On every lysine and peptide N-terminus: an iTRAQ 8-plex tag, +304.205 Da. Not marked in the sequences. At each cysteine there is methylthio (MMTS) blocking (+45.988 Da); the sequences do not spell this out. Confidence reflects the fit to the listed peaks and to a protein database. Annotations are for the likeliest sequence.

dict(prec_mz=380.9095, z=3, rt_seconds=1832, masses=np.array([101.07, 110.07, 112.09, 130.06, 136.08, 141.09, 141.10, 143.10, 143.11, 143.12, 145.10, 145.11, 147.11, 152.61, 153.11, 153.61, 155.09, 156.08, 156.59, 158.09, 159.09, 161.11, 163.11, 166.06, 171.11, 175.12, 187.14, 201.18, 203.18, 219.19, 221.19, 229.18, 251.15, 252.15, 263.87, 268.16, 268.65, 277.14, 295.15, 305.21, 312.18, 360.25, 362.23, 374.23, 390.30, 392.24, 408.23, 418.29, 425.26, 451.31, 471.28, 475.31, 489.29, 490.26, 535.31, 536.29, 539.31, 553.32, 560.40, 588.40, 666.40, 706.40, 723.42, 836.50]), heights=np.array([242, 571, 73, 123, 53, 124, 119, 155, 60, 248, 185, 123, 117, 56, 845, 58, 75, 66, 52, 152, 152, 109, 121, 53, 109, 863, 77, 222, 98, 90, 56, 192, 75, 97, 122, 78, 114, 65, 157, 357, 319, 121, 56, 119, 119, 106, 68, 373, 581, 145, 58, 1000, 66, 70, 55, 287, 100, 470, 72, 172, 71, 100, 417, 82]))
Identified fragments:
| m/z | ion |
|---|---|
| 475.31 | b2 |
| 175.12 | y1 |
| 425.26 | y3 |
| 110.07 | immonium H |
| 553.32 | y4 |
| 723.42 | y6 |
| 418.29 | b1 |
| 305.21 | whole tag |
| 312.18 | y2 |
| 536.29 | y4-NH3 |
| 143.12 | int GL-CO |
| 101.07 | immonium Q |
| 588.40 | b3 |
| 295.15 | y2-NH3 |
| 158.09 | y1-NH3 |
| 390.30 | a1 |
| 268.65 | y4-NH3^2 |
| 171.11 | int GL |
| 706.40 | y6-NH3 |
| 251.15 | int LH |
| 112.09 | immonium R-NH3 |
| 560.40 | a3 |
| 666.40 | y5 |
| 408.23 | y3-NH3 |
| 535.31 | y4-H2O |
| 156.59 | y2^2 |
Call: IGLQLHR [low] or IGIQLHR [low]
I/L variants: identical fragment masses.

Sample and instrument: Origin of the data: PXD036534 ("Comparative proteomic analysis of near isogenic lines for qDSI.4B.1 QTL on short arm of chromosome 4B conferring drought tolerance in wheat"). The biological source of the sample is Triticum aestivum. Recorded for this sample: strain: near-isogenic line pair qDSI.4B.1-8; material: flag leaf; time: 7 days after anthesis; fraction: 8. The sample was digested using trypsin. Instrument of acquisition: Q Exactive HF.